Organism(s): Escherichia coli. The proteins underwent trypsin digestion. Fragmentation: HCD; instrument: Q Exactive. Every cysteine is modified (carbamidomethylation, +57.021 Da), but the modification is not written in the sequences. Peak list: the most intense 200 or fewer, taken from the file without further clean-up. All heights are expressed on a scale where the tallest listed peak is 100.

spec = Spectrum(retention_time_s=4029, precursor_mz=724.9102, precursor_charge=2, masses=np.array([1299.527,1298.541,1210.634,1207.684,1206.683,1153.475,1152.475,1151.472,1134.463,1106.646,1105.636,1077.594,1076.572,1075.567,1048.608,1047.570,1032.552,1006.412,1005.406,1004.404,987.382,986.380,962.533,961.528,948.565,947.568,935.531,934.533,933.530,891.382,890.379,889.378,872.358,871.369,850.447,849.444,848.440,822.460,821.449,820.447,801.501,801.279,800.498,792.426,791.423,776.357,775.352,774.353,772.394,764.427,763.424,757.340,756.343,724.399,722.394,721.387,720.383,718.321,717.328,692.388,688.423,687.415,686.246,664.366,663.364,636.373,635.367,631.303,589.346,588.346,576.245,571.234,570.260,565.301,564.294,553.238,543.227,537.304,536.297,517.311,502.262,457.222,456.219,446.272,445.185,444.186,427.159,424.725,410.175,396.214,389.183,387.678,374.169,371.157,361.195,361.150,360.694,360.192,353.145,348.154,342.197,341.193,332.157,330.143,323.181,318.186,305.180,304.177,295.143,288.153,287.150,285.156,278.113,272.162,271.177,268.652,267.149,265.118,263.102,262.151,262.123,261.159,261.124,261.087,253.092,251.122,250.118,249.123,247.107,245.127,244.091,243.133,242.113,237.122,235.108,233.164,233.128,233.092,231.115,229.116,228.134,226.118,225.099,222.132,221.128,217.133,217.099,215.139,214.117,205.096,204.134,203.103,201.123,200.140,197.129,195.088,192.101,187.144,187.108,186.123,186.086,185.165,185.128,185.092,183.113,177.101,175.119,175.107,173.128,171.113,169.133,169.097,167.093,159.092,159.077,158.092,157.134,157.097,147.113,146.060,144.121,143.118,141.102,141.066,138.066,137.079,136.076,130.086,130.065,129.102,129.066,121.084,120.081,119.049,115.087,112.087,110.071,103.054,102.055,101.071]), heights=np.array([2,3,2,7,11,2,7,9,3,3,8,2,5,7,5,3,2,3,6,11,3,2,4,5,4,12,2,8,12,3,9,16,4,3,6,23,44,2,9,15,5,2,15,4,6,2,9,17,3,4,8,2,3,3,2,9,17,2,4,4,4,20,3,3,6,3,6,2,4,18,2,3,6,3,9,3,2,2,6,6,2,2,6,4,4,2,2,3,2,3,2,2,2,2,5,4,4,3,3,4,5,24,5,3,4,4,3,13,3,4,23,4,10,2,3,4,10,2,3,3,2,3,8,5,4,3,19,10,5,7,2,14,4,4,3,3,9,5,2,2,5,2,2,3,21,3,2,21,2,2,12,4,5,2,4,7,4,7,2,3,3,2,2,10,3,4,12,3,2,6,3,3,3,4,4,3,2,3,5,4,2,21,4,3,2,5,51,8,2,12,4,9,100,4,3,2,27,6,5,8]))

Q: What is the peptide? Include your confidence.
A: IETGTFLVAAAISR
Estimated confidence: 0.99

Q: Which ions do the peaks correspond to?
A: imm. E = 102.055, imm. R-NH3 = 112.087, imm. F = 120.081, imm. F iso1 = 121.084, y1-NH3+ = 158.092, y1+ = 175.119, int. AAA = 214.117, a2+ = 215.139, b2+ = 243.133, y2-NH3+ = 245.127, y2+ = 262.151, int. AIS = 272.162, y4+ = 446.272, y5+ = 517.311, y6+ = 588.346, y6+ iso1 = 589.346, b6-H2O+ = 631.303, y7+ = 687.415, y7+ iso1 = 688.423, y8+ = 800.498, y8+ iso1 = 801.501, y9+ = 947.568, y9+ iso1 = 948.565, y10+ = 1048.608, y11+ = 1105.636, y11+ iso1 = 1106.646, y12+ = 1206.683, y12+ iso1 = 1207.684

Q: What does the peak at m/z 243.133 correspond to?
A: At m/z 243.133 the ion is b2+, which denotes the first 2 residues (IE), charge 1+.

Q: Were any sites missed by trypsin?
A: Count: 0.

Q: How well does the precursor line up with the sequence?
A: The calculated m/z equals 724.9090; accordingly, the error equals +1.6 ppm.